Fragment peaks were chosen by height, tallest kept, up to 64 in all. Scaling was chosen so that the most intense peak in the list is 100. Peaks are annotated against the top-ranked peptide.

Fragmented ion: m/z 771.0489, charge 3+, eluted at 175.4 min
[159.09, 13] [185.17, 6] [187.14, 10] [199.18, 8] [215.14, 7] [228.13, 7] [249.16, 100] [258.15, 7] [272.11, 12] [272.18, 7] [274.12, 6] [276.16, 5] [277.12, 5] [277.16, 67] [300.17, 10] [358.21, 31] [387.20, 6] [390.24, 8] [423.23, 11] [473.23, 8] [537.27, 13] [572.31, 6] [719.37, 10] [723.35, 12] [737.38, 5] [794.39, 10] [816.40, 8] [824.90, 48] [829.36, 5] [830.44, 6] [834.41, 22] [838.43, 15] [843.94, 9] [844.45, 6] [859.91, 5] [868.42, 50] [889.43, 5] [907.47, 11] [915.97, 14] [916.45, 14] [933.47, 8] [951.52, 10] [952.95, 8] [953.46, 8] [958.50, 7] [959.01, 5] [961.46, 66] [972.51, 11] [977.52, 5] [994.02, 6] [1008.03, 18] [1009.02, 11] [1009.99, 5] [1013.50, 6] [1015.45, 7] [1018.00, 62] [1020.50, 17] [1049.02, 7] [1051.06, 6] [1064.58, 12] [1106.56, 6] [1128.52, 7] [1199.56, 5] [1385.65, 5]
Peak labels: 276.16 is y2 +EK, 423.23 is y3 +F, 537.27 is y4 +N, 723.35 is y5 +W, 794.39 is y6 +A, 907.47 is y7 +I, 824.90 is y13++, 868.42 is y14++ +S, 961.46 is y15++ +W, 1018.00 is y16++ +I, 277.16 is b2 +YI, 390.24 is b3 +I, 258.15 is y2-H2O, 859.91 is y14-NH3++, 952.95 is y15-NH3++, 1009.99 is b16-NH3++, 249.16 is a2, 272.18 is internal IW-CO, 274.12 is internal WS, 300.17 is internal IW, 387.20 is internal IWS, 159.09 is imm. W
Best match: YIIWSPVC(cam)RNDIAWNFEK
Probability: 0.99
Chemical formula: C108H155N27O28S; Monoisotopic mass: 2310.1256 Da; Precursor mass error: -0.3 ppm; Bond coverage: 10 of 17; Protein match: Glutathione peroxidase 1 (Gpx1, P11352); Location: 147-164; Protein's organism: Mus musculus; Precursor neutral mass: 2310.125 Da; Order taken from the database: Y1-I2, P6-D11, E17-K18

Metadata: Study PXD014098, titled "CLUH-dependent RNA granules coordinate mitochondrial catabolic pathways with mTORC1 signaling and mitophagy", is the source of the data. The sample originates from Mus musculus. The study asks how the mRNA-binding protein CLUH organises mitochondrial metabolism in liver cells in response to nutrients. Label-free proteomics compared primary hepatocytes from liver-specific Cluh knockout mice and wild-type littermates, under basal glucose-rich medium and after 2 h of HBSS starvation. The sample: material: primary hepatocytes; genotype: liver-specific Cluh knockout. Enzyme used for proteolysis: trypsin. Mass spectrometer Q Exactive, fragmentation HCD.